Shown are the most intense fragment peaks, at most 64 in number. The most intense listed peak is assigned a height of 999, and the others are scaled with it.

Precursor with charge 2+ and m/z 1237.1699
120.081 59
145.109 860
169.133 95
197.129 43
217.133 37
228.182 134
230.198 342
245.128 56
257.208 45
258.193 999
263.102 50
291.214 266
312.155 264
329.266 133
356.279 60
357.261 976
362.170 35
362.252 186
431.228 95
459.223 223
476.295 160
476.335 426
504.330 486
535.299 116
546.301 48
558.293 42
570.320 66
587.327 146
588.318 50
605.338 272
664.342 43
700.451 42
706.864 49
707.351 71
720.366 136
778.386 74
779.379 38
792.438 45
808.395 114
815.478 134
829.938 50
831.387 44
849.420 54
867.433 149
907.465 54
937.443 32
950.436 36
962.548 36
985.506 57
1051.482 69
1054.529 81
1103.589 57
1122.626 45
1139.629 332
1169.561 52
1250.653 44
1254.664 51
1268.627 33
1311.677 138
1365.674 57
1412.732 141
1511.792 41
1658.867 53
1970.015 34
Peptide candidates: {"(+144.10)-IVFPVDFVTGDK(+144.10)FDENAK(+144.10)": "99%"}
PTMs: an iTRAQ 4-plex tag on the N-terminus, an iTRAQ 4-plex tag on K12 and an iTRAQ 4-plex tag on K18 | Theoretical neutral mass: 2472.3266 Da | Error: -0.5 ppm | Protein: Phosphoglycerate kinase 2 (Pgk2, P09041) | Measured neutral mass: 2472.325 Da | Residues whose order the peaks leave open: P4-V5
Fragment ions:
b1: 258.193
b2: 357.261
tag ion: 145.109
b3: 504.330
a3: 476.335
a1: 230.198
y7: 1139.629
y4: 605.338
y1: 291.214
int PVD: 312.155
int FPVD: 459.223
y2: 362.252
y3: 476.295
y6: 867.433
y4-H2O: 587.327
y10: 1412.732
y9: 1311.677
y5: 720.366
b6: 815.478
a2: 329.266
int DK(+144.10)F: 535.299
int PV-CO: 169.133
Imm-F: 120.081
y15²⁺: 985.506
int FP: 245.128
y6-H2O: 849.420
y12: 1658.867
y8: 1254.664
y12²⁺: 829.938
int DF: 263.102
y10²⁺: 706.864
int TGDK(+144.10): 546.301
int PV: 197.129
int K(+144.10)FDE: 664.342
b5: 700.451
int PVDFV: 558.293
y11: 1511.792
int FP-CO: 217.133
b7: 962.548
int VDF: 362.170
y15: 1970.015

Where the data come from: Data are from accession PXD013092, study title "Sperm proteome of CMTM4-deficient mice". The sample comes from Mus musculus. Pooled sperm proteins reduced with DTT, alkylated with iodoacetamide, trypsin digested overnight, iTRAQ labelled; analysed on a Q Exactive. The proteins were cleaved with trypsin. The measurements were made on Q Exactive.